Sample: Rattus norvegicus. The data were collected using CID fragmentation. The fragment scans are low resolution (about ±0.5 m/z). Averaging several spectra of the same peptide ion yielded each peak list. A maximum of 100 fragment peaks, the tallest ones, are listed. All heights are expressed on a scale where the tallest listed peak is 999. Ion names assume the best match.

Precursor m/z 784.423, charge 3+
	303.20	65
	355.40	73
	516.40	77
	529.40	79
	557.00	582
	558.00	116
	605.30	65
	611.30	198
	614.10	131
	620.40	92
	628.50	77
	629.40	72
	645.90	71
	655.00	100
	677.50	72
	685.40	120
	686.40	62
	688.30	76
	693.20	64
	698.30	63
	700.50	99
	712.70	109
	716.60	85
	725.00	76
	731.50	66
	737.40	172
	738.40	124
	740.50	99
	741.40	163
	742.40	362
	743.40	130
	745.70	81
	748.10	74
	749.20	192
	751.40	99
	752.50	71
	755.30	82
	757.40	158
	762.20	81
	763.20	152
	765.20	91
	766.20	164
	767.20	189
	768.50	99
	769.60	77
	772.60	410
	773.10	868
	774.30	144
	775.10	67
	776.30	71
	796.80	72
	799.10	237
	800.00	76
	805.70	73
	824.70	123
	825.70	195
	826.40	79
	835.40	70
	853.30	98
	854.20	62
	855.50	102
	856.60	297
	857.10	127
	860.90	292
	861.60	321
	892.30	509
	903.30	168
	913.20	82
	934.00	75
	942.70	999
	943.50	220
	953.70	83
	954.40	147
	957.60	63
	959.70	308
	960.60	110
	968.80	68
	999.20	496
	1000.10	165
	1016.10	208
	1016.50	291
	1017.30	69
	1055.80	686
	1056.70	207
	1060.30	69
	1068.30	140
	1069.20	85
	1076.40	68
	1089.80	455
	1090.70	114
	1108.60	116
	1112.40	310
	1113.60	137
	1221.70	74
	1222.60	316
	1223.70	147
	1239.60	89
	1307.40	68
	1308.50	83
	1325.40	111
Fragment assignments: {"303.20": "y2 +FH", "529.40": "y4 +IL", "628.50": "y5 +V", "685.40": "y6 +G", "742.40": "y7 +G", "855.50": "y8 +I", "557.00": "y10(2+) +PC(cam)", "614.10": "y11(2+) +N", "741.40": "y13(2+) +RV", "799.10": "y14(2+) +D", "856.60": "y15(2+) +D", "892.30": "y16(2+) +A", "942.70": "y17(2+) +T", "999.20": "y18(2+) +L", "1055.80": "y19(2+) +L", "355.40": "b3 +QLL", "755.30": "b7", "1239.60": "b11", "620.40": "b11(2+)", "749.20": "b13(2+) +PC(cam)", "805.70": "b14(2+) +I", "968.80": "b18(2+)", "737.40": "b7-18", "1221.70": "b11-18", "959.70": "b18-18(2+)", "1016.10": "b19-18(2+)", "1089.80": "b20-18(2+)", "1112.40": "y20(2+) or y10", "686.40": "y6+i", "743.40": "y7+i"}
Call: QLLLTADDRVNPC(cam)IGGVILFH, probability 99%
Modifications: carbamidomethylation on C13 | Intensity explained: 44% | Backbone bonds with an ion: 16 of 20 | Source protein: Fructose-bisphosphate aldolase A (Aldoa, P05065) | Protein positions: 61-81 | Order not fixed by the main ion series: Q1-L2, R9-V10, P12-C13, F20-H21